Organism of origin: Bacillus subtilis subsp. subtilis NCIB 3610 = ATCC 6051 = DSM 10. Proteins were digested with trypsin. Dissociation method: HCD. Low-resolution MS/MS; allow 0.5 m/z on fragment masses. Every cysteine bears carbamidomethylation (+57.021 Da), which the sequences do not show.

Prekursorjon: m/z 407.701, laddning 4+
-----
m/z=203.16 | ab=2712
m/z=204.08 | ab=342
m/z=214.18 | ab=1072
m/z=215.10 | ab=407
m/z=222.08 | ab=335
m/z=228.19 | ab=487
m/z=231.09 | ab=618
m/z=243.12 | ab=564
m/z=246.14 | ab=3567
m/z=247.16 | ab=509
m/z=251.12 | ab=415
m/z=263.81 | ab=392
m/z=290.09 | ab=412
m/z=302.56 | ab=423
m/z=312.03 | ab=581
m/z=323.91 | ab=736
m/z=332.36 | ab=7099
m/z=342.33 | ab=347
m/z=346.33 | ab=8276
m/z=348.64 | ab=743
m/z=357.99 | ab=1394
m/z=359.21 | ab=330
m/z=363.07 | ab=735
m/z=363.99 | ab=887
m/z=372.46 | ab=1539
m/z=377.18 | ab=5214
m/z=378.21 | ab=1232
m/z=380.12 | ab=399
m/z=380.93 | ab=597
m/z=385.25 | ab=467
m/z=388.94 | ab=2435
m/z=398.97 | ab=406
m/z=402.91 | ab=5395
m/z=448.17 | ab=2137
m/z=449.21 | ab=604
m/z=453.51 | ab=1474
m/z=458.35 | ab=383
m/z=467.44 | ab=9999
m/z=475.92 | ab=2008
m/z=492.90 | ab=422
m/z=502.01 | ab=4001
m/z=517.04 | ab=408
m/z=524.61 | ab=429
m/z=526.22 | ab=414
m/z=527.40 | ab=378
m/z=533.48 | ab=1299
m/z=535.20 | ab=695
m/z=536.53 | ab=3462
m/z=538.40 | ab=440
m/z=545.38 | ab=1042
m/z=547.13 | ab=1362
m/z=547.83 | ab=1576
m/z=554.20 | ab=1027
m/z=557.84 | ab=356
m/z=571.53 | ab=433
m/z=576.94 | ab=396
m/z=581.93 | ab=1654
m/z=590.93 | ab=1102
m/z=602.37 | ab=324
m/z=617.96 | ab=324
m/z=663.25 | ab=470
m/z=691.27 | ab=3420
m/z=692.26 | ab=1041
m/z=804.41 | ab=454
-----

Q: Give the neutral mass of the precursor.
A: The value is 1626.775 Da, the product of (m/z − 1.00728) and 4.

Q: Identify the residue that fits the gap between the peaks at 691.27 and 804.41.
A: A gap of 113.14 fits leucine or isoleucine (L/I), residue mass 113.08.

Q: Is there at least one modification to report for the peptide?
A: No modifications to list.

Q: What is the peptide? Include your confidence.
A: GRPGWHIECSAMVK (99%)

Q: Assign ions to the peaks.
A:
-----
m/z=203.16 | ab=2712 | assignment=unknown
m/z=204.08 | ab=342 | assignment=unknown
m/z=214.18 | ab=1072 | assignment=b_2+
m/z=215.10 | ab=407 | assignment=unknown
m/z=222.08 | ab=335 | assignment=unknown
m/z=228.19 | ab=487 | assignment=unknown
m/z=231.09 | ab=618 | assignment=unknown
m/z=243.12 | ab=564 | assignment=unknown
m/z=246.14 | ab=3567 | assignment=y_2+
m/z=247.16 | ab=509 | assignment=unknown
m/z=251.12 | ab=415 | assignment=unknown
m/z=263.81 | ab=392 | assignment=unknown
m/z=290.09 | ab=412 | assignment=unknown
m/z=302.56 | ab=423 | assignment=unknown
m/z=312.03 | ab=581 | assignment=unknown
m/z=323.91 | ab=736 | assignment=unknown
m/z=332.36 | ab=7099 | assignment=unknown
m/z=342.33 | ab=347 | assignment=unknown
m/z=346.33 | ab=8276 | assignment=b_6++
m/z=348.64 | ab=743 | assignment=unknown
m/z=357.99 | ab=1394 | assignment=unknown
m/z=359.21 | ab=330 | assignment=unknown
m/z=363.07 | ab=735 | assignment=unknown
m/z=363.99 | ab=887 | assignment=unknown
m/z=372.46 | ab=1539 | assignment=unknown
m/z=377.18 | ab=5214 | assignment=y_3+
m/z=378.21 | ab=1232 | assignment=y_3+ isotope
m/z=380.12 | ab=399 | assignment=unknown
m/z=380.93 | ab=597 | assignment=unknown
m/z=385.25 | ab=467 | assignment=unknown
m/z=388.94 | ab=2435 | assignment=unknown
m/z=398.97 | ab=406 | assignment=unknown
m/z=402.91 | ab=5395 | assignment=b_7++
m/z=448.17 | ab=2137 | assignment=y_4+
m/z=449.21 | ab=604 | assignment=y_4+ isotope
m/z=453.51 | ab=1474 | assignment=unknown
m/z=458.35 | ab=383 | assignment=unknown
m/z=467.44 | ab=9999 | assignment=b_8++
m/z=475.92 | ab=2008 | assignment=unknown
m/z=492.90 | ab=422 | assignment=unknown
m/z=502.01 | ab=4001 | assignment=unknown
m/z=517.04 | ab=408 | assignment=unknown
m/z=524.61 | ab=429 | assignment=unknown
m/z=526.22 | ab=414 | assignment=unknown
m/z=527.40 | ab=378 | assignment=unknown
m/z=533.48 | ab=1299 | assignment=unknown
m/z=535.20 | ab=695 | assignment=y_5+
m/z=536.53 | ab=3462 | assignment=unknown
m/z=538.40 | ab=440 | assignment=unknown
m/z=545.38 | ab=1042 | assignment=unknown
m/z=547.13 | ab=1362 | assignment=b_9++
m/z=547.83 | ab=1576 | assignment=unknown
m/z=554.20 | ab=1027 | assignment=b_5+
m/z=557.84 | ab=356 | assignment=unknown
m/z=571.53 | ab=433 | assignment=unknown
m/z=576.94 | ab=396 | assignment=unknown
m/z=581.93 | ab=1654 | assignment=b_10-H2O++
m/z=590.93 | ab=1102 | assignment=b_10++
m/z=602.37 | ab=324 | assignment=unknown
m/z=617.96 | ab=324 | assignment=unknown
m/z=663.25 | ab=470 | assignment=unknown
m/z=691.27 | ab=3420 | assignment=b_6+
m/z=692.26 | ab=1041 | assignment=b_6+ isotope
m/z=804.41 | ab=454 | assignment=b_7+
-----